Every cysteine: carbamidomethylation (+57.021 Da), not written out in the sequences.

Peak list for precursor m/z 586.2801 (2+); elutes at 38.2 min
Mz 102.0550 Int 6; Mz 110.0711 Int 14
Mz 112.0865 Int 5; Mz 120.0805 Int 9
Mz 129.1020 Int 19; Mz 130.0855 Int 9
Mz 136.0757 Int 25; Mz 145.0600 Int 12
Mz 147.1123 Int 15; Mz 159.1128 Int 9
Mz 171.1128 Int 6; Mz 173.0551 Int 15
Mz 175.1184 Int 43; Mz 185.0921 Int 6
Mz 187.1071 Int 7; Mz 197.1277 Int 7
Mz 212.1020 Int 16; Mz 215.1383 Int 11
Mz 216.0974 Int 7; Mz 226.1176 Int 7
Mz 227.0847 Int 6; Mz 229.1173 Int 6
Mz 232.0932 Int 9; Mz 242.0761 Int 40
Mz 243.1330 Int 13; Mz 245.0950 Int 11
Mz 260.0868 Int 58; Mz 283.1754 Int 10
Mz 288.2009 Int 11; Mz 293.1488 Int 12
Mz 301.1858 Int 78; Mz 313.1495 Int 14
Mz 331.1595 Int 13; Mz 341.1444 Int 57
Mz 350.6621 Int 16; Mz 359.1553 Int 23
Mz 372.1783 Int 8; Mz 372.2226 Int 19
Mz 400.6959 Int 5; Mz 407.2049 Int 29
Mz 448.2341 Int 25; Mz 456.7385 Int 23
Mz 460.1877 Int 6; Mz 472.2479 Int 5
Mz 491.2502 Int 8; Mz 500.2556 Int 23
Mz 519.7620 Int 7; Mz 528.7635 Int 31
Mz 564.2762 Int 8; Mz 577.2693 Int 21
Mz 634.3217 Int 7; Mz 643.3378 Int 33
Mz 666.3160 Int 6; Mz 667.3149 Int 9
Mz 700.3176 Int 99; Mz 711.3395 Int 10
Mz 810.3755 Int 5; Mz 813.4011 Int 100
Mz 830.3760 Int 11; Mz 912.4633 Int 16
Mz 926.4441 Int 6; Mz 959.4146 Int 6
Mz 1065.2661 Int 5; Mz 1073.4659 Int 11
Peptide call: DGSVIDHCLR, confident, 99%
Calculated monoisotopic mass: 1170.5452 Da; Mass error: +0.4 ppm; Bond coverage: 8 of 9; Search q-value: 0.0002; Neutral mass: 1170.546 Da
Interpreted peaks:
175.1184: y1
288.2009: y2
448.2341: y3
700.3176: y5
350.6621: y5²⁺
813.4011: y6
407.2049: y6²⁺
912.4633: y7
456.7385: y7²⁺
500.2556: y8²⁺
528.7635: y9²⁺
173.0551: b2
260.0868: b3
359.1553: b4
491.2502: y8-H2O²⁺
519.7620: y9-H2O²⁺
242.0761: b3-H2O
341.1444: b4-H2O
145.0600: a2
232.0932: a3
331.1595: a4
577.2693: parent-H2O²⁺
159.1128: int. SV-CO
187.1071: int. SV
229.1173: int. ID
110.0711: imm H
112.0865: imm R-NH3

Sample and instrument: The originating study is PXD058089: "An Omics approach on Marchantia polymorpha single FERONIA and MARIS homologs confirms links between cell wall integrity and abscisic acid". Sample organism: Marchantia polymorpha. Sample conditions: run type: fraction series; material: thallus with rhizoids; pooled conditions: Tak-1, Tak-2, Mpfer-1, Mpmri-1; extract: strong cation exchange fractionation; fraction: SCX fraction 7. The protease here was trypsin. The mass spectrometer used was Q Exactive Plus, with HCD as the fragmentation method.